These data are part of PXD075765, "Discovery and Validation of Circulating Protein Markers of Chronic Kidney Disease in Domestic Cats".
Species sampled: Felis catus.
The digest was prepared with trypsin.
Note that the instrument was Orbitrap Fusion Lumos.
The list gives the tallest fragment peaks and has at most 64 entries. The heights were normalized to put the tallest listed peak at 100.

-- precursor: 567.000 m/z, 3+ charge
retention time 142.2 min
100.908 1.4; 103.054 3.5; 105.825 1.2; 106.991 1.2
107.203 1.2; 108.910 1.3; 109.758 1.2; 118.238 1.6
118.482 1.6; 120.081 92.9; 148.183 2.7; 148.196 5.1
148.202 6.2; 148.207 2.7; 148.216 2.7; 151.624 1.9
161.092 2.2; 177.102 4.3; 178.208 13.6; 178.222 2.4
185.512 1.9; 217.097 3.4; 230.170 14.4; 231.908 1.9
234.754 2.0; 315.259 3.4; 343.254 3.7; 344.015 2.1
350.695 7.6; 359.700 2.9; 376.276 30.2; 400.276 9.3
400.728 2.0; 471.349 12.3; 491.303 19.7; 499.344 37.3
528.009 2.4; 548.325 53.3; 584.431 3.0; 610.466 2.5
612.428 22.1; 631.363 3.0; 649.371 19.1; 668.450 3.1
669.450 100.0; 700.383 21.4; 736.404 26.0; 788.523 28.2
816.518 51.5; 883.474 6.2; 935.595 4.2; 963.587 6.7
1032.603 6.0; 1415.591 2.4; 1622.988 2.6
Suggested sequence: [+229.1629]-LGVLGFFSTGDK[+229.1629] (confidence 99%)
Mods: a TMT 6/10/11-plex tag on the N-terminus and a TMT 6/10/11-plex tag on K12
Matched intensity: 83%
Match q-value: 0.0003
Protein match: Carboxylic ester hydrolase (CES2, A0ABI7W7D5)
Order taken from the database: none
Peak annotations: 120.081 imm F, 230.170 whole tag, 315.259 a1, 343.254 b1, 359.700 y5-H2O²⁺, 376.276 y1, 400.276 b2, 471.349 a3, 491.303 y2, 499.344 b3, 548.325 y3, 584.431 a4, 612.428 b4, 631.363 y4-H2O, 649.371 y4, 669.450 b5, 736.404 y5, 788.523 a6, 816.518 b6, 883.474 y6, 935.595 a7, 963.587 b7, 1032.603 b8-H2O